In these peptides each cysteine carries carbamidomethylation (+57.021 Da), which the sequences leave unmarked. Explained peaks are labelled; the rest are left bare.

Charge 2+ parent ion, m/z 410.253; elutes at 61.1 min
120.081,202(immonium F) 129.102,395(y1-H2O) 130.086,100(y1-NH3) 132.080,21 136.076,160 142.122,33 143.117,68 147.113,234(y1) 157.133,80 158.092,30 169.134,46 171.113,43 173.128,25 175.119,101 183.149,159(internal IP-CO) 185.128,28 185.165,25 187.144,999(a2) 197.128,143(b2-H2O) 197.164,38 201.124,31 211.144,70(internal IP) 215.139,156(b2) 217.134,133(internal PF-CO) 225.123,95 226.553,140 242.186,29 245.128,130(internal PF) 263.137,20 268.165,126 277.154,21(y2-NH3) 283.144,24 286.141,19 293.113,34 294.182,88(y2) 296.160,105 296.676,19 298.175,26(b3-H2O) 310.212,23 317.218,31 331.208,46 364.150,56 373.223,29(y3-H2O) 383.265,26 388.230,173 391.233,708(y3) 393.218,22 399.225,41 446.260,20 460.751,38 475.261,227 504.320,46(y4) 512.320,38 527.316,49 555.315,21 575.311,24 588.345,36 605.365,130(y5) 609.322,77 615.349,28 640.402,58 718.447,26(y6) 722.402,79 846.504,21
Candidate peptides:
* TLTIPFK - very high
Modified residues: none
Intensity explained: 61%
Bond coverage: 6 of 6
Residues whose order the peaks leave open: none

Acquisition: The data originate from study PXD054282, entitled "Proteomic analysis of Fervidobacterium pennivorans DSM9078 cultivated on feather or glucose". Sample from Fervidobacterium pennivorans DSM 9078. Experimental condition: strain: DSM 9078; genome: CP003260. Proteins were digested with trypsin. Instrument used: Orbitrap Exploris 480.